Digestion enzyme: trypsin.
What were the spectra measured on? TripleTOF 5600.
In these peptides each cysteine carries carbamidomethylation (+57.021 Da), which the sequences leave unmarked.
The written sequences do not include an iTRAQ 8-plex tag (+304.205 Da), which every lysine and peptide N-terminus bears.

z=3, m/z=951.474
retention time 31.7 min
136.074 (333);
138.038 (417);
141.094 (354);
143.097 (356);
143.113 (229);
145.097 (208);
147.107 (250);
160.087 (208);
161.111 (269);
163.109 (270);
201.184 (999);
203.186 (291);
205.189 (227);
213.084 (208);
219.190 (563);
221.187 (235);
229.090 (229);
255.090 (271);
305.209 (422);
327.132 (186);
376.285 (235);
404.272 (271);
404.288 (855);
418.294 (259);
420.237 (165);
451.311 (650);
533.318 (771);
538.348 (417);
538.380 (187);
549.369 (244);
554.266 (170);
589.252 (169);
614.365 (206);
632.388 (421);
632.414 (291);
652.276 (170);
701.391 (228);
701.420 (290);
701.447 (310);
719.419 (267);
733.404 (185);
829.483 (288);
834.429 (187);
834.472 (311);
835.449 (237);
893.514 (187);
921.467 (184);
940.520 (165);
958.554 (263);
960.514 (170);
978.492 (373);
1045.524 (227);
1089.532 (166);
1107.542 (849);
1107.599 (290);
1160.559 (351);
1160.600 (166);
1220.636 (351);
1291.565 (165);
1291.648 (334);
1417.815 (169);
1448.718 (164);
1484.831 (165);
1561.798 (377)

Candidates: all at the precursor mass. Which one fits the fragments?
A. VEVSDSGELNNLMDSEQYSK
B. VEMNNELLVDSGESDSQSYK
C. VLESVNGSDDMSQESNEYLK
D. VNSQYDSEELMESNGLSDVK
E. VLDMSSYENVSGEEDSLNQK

VEVSDSGELNNLMDSEQYSK, labeled A. Matched fragment ions of the b and y series: 15 for A, 6 for B, 2 for C, 4 for D and 3 for E.

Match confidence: very strong
Matched peaks:
- 451.311: y1 +K
- 538.348: y2 +S
- 701.420: y3 +Y
- 829.483: y4 +Q
- 1045.524: y6 +SE
- 1160.559: y7 +D
- 404.288: b1 +V
- 533.318: b2 +E
- 632.388: b3 +V
- 719.419: b4 +S
- 921.467: b6 +DS
- 978.492: b7 +G
- 1107.542: b8 +E
- 1220.636: b9 +L
- 1448.718: b11 +NN
- 1561.798: b12 +L
- 940.520: y5-18
- 1089.532: b8-18
- 376.285: a1
- 136.074: Y immonium
- 305.209: cleaved tag